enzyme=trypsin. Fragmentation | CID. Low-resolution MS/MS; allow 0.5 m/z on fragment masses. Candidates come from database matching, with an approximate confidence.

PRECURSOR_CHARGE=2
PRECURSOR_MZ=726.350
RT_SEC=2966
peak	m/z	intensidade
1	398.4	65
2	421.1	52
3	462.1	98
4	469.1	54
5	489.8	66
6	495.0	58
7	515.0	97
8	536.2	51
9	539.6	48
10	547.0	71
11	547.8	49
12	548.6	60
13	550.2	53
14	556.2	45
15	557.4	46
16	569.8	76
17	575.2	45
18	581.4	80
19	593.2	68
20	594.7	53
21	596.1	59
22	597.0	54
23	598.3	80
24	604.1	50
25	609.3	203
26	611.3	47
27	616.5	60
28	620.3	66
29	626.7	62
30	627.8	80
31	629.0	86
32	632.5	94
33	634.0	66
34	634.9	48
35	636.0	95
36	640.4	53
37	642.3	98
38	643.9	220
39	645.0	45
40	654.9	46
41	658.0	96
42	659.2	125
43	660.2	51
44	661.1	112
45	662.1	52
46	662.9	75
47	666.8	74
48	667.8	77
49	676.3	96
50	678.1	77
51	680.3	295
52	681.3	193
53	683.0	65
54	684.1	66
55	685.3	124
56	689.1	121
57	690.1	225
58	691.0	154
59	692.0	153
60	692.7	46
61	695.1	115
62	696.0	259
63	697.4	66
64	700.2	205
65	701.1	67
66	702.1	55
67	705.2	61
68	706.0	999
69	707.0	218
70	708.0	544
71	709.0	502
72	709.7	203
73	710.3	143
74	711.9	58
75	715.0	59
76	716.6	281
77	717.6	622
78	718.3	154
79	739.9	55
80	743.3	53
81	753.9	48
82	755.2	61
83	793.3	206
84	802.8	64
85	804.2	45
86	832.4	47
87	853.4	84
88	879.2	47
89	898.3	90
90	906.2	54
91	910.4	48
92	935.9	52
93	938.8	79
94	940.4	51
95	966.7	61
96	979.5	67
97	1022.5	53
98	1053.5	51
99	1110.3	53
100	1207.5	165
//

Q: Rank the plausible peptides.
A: {"MLGNNEIAFESAR": "99%"}

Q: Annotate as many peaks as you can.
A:
462.1 y4
609.3 y5
680.3 y6
793.3 y7
1207.5 y11
661.1 y12++
659.2 b6
642.3 b6-NH3
717.6 precursor-H2O++
660.2 b6 iso1

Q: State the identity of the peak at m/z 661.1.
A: What appears at m/z 661.1 is y12++, namely the last 12 residues (LGNNEIAFESAR), charge 2+.

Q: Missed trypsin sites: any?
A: Missed cleavages: none.